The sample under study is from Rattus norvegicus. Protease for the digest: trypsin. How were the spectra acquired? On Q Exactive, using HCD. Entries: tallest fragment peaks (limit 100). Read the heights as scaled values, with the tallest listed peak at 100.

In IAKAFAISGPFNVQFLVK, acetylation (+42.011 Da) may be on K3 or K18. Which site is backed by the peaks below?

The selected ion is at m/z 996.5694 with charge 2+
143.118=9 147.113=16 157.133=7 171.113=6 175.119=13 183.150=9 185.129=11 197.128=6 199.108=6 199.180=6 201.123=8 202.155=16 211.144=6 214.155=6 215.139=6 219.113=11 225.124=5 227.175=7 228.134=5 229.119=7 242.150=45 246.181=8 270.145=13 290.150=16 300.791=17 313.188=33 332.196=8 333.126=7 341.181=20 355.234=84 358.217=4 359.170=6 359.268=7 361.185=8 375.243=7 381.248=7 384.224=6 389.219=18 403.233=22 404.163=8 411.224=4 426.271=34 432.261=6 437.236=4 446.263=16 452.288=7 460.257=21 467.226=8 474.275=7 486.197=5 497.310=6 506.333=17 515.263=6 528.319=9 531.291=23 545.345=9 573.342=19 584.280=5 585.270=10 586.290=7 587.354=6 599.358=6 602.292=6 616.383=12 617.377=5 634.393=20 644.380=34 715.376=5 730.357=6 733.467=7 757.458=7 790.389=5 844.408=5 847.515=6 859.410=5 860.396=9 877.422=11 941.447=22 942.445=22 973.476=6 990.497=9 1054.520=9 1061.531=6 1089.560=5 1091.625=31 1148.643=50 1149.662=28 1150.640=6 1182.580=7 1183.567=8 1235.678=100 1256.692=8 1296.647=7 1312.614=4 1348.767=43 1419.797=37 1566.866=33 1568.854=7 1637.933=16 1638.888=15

With the modification at K3, the peptide reads IAK(ac)AFAISGPFNVQFLVK. For b3 at 355.234, y10 at 1148.643 and y11 at 1235.678, K3 gives a match and placement on K18 gives none.

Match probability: 90%
Peak assignments: 143.118 -> K(ac) immonium, 147.113 -> y1, 157.133 -> a2, 185.129 -> b2, 201.123 -> IS internal, 214.155 -> AK(ac)-CO internal, 219.113 -> AF internal, 228.134 -> VQ internal, 242.150 -> AK(ac) internal, 246.181 -> y2, 290.150 -> AFA internal, 313.188 -> AK(ac)A internal, 332.196 -> FAI internal, 355.234 -> b3, 359.170 -> PFN internal, 359.268 -> y3, 361.185 -> FNV internal, 389.219 -> K(ac)AF internal, 403.233 -> AFAI internal, 426.271 -> b4, 460.257 -> AK(ac)AF internal, 506.333 -> y4, 545.345 -> a5, 573.342 -> b5, 616.383 -> a6, 634.393 -> y5, 644.380 -> b6, 733.467 -> y6, 757.458 -> b7, 847.515 -> y7, 1091.625 -> y9, 1148.643 -> y10, 1235.678 -> y11, 1348.767 -> y12, 1419.797 -> y13, 1566.866 -> y14